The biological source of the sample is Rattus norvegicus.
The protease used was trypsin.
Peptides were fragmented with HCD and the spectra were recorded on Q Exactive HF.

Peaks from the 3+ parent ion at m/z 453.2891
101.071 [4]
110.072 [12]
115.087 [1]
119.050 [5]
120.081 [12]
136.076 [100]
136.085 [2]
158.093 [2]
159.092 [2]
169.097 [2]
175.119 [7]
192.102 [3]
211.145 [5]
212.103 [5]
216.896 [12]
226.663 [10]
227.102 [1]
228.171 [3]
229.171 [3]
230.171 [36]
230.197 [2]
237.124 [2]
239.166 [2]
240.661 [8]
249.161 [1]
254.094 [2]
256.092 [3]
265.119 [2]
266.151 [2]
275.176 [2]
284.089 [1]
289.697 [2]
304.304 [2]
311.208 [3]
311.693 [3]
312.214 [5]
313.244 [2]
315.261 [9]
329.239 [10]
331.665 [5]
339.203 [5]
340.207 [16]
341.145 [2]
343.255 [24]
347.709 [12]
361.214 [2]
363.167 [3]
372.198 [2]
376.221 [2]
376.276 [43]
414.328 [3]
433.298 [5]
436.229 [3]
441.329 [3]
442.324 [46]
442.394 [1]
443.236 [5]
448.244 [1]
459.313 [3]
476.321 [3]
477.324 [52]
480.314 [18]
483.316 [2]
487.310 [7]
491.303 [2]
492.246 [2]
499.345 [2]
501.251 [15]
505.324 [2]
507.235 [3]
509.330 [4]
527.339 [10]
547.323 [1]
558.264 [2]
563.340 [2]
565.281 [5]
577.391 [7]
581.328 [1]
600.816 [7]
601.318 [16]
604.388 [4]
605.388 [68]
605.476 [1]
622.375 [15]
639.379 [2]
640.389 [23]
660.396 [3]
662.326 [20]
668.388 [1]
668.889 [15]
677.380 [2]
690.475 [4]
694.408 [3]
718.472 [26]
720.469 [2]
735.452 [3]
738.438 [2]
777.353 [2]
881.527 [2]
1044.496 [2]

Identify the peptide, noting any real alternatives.
(tmt)-IVYLYTK(tmt)
Reliability: 99%
Alternatives: none close

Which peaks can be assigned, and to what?
136.076: imm(Y) | 605.388: b3 | 477.324: y2 | 442.324: b2 | 376.276: y1 | 230.171: tag ion | 718.472: b4 | 343.255: b1 | 640.389: y3 | 622.375: y3-H2O | 315.261: a1 | 577.391: a3 | 690.475: a4 | 414.328: a2 | 459.313: y2-H2O | 311.693: y3-H2O(2+) | 237.124: int(YT-CO) | 239.166: y2(2+) | 881.527: b5 | 376.221: int(VYL) | 265.119: int(YT)

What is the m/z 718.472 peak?
The annotation at m/z 718.472 is b4, which stands for the first 4 residues (IVYL), charge 1+.

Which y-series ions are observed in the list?
y1, y2 and y3.